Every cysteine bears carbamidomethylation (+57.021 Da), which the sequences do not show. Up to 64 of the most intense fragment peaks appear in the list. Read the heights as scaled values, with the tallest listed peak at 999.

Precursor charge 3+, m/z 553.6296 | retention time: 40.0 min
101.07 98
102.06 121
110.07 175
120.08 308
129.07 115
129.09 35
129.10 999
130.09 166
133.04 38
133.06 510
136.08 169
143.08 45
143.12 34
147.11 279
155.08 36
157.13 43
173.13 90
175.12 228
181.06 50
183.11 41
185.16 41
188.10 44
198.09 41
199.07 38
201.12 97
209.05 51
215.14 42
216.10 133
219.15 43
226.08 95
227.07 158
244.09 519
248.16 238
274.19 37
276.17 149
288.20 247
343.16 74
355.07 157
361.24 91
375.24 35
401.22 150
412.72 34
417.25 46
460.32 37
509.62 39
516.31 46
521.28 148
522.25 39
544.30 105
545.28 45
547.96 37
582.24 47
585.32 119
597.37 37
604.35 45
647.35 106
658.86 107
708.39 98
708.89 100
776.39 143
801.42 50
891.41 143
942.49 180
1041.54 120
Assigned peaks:
  147.11 y1 +K
  248.16 y2 +T
  361.24 y3 +I
  460.32 y4 +V
  597.37 y5 +H
  942.49 y8 +CAN
  1041.54 y9 +V
  521.28 y9^2
  585.32 y10^2 +K
  658.86 y11^2 +F
  708.39 y12^2 +V
  244.09 b2 +DQ
  343.16 b3 +V
  129.10 y1-H2O
  130.09 y1-NH3
  226.08 b2-H2O
  227.07 b2-NH3
  216.10 a2
  547.96 parent-NH3^3
  375.24 internal-VFK
  101.07 immonium Q
  110.07 immonium H
  120.08 immonium F
  133.04 immonium C(cam)
  708.89 y12^2 13C
Interpretation: DQVFKVCANHVITK
Confidence in the match: 0.99
Modified residues: only the fixed ones; Calculated mass: 1657.8610 Da; Precursor mass error: +3.6 ppm; Observed mass: 1657.867 Da; Order taken from the database: D1-Q2, C7-N9

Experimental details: Organism: Homo sapiens. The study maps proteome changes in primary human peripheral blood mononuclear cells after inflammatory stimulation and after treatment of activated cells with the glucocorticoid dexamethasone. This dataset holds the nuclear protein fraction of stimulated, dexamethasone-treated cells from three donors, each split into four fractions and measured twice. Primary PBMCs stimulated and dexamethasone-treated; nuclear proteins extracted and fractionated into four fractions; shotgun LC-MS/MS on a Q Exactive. Sample conditions: material: peripheral blood mononuclear cells; treatment: inflammatory stimulation plus dexamethasone; extract: nuclear proteins; method: Q Exactive LC-MS/MS. Proteolysis: trypsin. Precursor fragmentation: HCD.